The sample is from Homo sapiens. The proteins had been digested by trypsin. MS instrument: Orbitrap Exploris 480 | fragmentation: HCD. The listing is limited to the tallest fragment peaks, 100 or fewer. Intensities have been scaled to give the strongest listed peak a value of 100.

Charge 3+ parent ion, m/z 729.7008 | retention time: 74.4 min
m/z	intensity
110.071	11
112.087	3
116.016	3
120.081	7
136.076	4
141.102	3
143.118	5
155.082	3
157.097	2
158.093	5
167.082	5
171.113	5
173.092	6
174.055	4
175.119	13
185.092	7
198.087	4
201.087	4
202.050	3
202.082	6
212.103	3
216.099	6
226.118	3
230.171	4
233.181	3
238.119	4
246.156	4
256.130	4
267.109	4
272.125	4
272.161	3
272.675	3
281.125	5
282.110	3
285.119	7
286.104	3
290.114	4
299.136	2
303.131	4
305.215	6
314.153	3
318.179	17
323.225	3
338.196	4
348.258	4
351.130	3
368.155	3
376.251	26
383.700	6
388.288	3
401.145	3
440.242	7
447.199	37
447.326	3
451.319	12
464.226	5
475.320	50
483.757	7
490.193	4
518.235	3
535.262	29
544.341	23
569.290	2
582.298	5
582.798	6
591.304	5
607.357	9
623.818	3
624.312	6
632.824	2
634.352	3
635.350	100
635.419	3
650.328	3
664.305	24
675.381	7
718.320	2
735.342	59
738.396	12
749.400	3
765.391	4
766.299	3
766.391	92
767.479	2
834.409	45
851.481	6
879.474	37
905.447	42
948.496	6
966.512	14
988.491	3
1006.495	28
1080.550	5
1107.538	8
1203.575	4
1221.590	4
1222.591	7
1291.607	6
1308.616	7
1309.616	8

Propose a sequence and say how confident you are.
[+304.2071]-AVC[+57.0215]MLSNTTAVAEAW[+31.9898]AR (fairly high, 90%)

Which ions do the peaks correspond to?
112.087 is imm R-NH3; 143.118 is internal AV-CO; 155.082 is internal TA-H2O; 158.093 is y1-NH3; 171.113 is internal AV; 173.092 is internal TA; 175.119 is y1; 198.087 is internal NT-H2O; 201.087 is internal AE; 202.082 is internal SN; 216.099 is internal NT; 246.156 is y2; 272.125 is internal AEA; 272.161 is internal TAV; 285.119 is internal SNT-H2O; 290.114 is internal AW[+31.9898]; 303.131 is internal SNT; 305.215 is whole tag; 348.258 is a1; 376.251 is b1; 447.199 is y3-NH3; 447.326 is a2; 464.226 is y3; 475.320 is b2; 490.193 is internal AEAW[+31.9898]; 518.235 is y4-NH3; 535.262 is y4; 607.357 is a3; 635.350 is b3; 664.305 is y5; 718.320 is y6-NH3; 735.342 is y6; 738.396 is a4; 766.391 is b4; 834.409 is y7; 851.481 is a5; 879.474 is b5; 905.447 is y8; 948.496 is b6-H2O; 966.512 is b6; 988.491 is y9-H2O; 1006.495 is y9; 1080.550 is b7; 1107.538 is y10; 1203.575 is y11-H2O; 1221.590 is y11; 1308.616 is y12; 1309.616 is y12 M+1